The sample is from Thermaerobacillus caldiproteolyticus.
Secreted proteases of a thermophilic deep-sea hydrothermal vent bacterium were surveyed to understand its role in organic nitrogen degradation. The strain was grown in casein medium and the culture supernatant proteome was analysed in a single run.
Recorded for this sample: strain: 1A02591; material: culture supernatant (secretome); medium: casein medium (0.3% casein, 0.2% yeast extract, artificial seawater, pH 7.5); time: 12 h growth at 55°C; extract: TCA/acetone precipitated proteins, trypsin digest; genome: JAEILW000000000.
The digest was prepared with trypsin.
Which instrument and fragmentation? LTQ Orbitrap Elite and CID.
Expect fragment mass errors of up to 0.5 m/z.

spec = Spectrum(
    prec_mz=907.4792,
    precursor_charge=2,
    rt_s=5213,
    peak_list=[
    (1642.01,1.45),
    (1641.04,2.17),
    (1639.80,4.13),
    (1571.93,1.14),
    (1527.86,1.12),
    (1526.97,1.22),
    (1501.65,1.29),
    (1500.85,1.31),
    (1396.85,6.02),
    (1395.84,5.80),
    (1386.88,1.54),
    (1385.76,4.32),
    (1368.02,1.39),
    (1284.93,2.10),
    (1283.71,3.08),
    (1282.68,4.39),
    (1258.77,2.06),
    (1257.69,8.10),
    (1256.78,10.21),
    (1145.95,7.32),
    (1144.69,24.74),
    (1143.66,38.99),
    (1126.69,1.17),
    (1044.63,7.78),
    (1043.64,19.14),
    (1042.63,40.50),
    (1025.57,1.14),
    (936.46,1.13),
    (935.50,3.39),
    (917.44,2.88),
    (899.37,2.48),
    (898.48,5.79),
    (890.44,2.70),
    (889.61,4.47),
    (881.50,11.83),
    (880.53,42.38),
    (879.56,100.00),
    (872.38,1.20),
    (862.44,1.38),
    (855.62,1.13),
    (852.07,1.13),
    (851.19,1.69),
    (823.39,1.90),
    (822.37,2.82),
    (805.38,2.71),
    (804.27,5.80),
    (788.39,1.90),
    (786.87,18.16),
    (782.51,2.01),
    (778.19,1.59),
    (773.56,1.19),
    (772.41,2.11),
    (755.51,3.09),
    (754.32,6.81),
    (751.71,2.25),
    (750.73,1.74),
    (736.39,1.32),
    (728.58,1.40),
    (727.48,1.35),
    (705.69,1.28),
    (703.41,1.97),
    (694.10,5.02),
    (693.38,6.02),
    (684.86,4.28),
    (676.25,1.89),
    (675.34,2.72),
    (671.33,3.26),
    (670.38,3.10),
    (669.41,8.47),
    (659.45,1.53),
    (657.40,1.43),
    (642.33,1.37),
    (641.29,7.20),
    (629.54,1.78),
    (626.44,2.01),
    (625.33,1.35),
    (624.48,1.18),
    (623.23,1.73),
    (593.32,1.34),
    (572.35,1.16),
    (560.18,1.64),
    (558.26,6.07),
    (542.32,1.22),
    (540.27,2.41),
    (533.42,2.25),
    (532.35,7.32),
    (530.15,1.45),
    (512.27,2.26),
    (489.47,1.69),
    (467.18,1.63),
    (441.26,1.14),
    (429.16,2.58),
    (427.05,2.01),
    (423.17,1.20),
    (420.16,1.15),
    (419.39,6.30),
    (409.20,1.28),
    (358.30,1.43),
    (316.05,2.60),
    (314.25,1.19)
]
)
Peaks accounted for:
y3+ 419.39
y4+ 532.35
y5+ 669.41
y6+ 782.51
y7+ 879.56
y8+ 1042.63
y9+ 1143.66
y10+ 1256.78
y11+ 1385.76
y11++ 693.38
y13++ 786.87
b4+ 429.16
b5+ 558.26
b6+ 671.33
b7+ 772.41
b8+ 935.50
b11+ 1282.68
b12+ 1395.84
b14+ 1639.80
b5-H2O+ 540.27
b7-H2O+ 754.32
b8-H2O+ 917.44
parent-H2O++ 898.48
y4+ isotope 533.42
y5+ isotope 670.38
b7-H2O+ isotope 755.51
b7+ isotope 773.56
y7+ isotope 880.53
b8+ isotope 936.46
y8+ isotope 1043.64
y9+ isotope 1144.69
y10+ isotope 1257.69
b11+ isotope 1283.71
y11+ isotope 1386.88
b12+ isotope 1396.85
Peptide candidates:
* IEADELTYPLHIMIR [high, 99%]
Modifications: none | Formula: C82H132N20O24S | Theoretical neutral mass: 1812.9444 Da | Precursor mass error: -0.3 ppm | Intensity explained: 74% | Backbone bonds with an ion: 11 of 14 | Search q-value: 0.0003 | Order not shown by the fragments: I1-E2, A3-D4, M13-I14